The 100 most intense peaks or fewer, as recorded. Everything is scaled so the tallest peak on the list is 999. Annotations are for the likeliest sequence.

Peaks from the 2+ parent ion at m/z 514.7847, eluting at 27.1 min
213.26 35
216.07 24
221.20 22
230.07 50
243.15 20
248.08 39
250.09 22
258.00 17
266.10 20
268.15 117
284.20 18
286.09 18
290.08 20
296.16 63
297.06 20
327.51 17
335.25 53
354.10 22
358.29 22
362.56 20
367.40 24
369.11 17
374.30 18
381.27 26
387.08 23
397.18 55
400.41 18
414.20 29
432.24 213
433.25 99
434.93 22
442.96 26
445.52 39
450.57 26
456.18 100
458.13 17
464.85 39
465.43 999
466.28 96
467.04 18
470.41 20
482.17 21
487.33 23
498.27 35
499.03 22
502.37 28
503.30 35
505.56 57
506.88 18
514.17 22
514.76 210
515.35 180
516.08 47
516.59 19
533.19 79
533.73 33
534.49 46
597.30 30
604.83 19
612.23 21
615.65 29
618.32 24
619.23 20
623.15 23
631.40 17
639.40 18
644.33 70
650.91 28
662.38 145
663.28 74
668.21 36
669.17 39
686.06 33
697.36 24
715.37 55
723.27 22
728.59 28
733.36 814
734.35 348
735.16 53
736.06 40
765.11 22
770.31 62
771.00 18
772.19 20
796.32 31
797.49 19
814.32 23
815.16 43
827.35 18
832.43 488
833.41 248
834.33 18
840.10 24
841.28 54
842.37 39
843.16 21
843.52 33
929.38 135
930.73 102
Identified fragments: 248.08 = y2, 335.25 = y3, 432.24 = y4, 533.19 = y5, 662.38 = y6, 733.36 = y7, 832.43 = y8, 929.38 = y9, 465.43 = y9^2, 296.16 = b3, 597.30 = b6, 414.20 = y4-18, 644.33 = y6-18, 715.37 = y7-18, 456.18 = y9-18^2, 268.15 = a3, 663.28 = y6 M+1, 734.35 = y7 M+1, 833.41 = y8 M+1
Best match: VPVAETPSTK (confidence 0.99)
Modifications: none
Monoisotopic mass: 1027.5550 Da
Precursor mass error: -0.1 ppm
Cleavages seen: 8 of 9
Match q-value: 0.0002
Protein match: Plasma membrane-associated cation-binding protein 2 (PCAP2, Q9LU05)
Protein positions: 135-144
Measured neutral mass: 1027.555 Da
Specificity: one end was not made by the enzyme

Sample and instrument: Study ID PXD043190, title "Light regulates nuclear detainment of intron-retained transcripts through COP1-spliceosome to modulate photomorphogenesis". Sample source (organism): Arabidopsis thaliana. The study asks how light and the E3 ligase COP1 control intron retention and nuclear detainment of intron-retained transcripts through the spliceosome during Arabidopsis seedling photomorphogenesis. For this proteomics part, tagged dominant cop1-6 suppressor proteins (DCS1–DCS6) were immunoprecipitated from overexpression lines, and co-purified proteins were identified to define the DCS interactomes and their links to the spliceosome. Sample details: genotype: DCS6 overexpression (YFP tag); treatment: immunoprecipitation bait DCS6 (YFP tag). The protease used was trypsin. Fragmentation: HCD; instrument: Orbitrap Fusion. Expect fragment mass errors of up to 0.5 m/z.